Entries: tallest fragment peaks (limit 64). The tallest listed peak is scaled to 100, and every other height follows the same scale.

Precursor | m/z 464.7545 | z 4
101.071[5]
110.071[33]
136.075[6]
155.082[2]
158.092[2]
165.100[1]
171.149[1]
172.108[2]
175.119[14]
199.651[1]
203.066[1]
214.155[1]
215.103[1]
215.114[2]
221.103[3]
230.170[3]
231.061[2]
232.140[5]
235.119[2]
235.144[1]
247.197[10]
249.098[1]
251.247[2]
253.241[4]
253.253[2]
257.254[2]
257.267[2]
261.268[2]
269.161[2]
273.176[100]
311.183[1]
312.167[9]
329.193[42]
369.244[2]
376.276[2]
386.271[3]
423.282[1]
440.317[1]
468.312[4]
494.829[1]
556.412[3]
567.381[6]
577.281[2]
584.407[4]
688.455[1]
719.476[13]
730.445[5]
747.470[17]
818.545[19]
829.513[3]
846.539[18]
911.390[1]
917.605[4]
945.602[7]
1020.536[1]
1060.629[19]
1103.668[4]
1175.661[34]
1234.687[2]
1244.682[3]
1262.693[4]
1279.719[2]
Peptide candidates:
- (tmt)-RVVYVVDDSQHPGR	very high, 99%
Molecular formula: C78[13C]4H131N24[15N]O24
Calculated mass: 1854.9903 Da
Mass error: -0.8 ppm
Cleavages seen: 11 of 13
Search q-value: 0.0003
From protein: Uncharacterized protein (MGAL_10B021717, A0A8B6FP69)
Residues: 221-234
Species: Mytilus galloprovincialis
Measured neutral mass: 1854.989 Da
Stretches of unproven order: Q10-H11
What each peak is:
175.12	y1
232.14	y2
329.19	y3
165.10	y3^2
911.39	y8
386.27	b1
584.41	b3
747.47	b4
846.54	b5
945.60	b6
1060.63	b7
1175.66	b8
1262.69	b9
158.09	y1-NH3
215.11	y2-NH3
311.18	y3-H2O
312.17	y3-NH3
577.28	y5-NH3
468.31	b2-NH3
567.38	b3-NH3
730.45	b4-NH3
829.51	b5-NH3
1244.68	b9-H2O
556.41	a3
719.48	a4
818.55	a5
155.08	int. PG
203.07	int. DS
215.10	int. VD
231.06	int. DD
235.12	int. HP
101.07	Imm-Q
110.07	Imm-H
136.08	Imm-Y
230.17	cleaved tag

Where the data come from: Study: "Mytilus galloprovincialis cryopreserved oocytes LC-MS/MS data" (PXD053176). Organism of origin: Mytilus galloprovincialis. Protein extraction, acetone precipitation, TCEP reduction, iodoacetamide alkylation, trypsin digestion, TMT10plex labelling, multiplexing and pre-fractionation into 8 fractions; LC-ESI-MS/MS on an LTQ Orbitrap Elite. Experimental condition: material: oocytes; multiplexed conditions: seawater control, DMSO 1.5 M, ethylene glycol 1.5 M, each cryoprotectant with flash freezing or monitored slow freezing; fraction: 3. Enzyme used for proteolysis: trypsin. Mass spectrometer: LTQ Orbitrap Elite.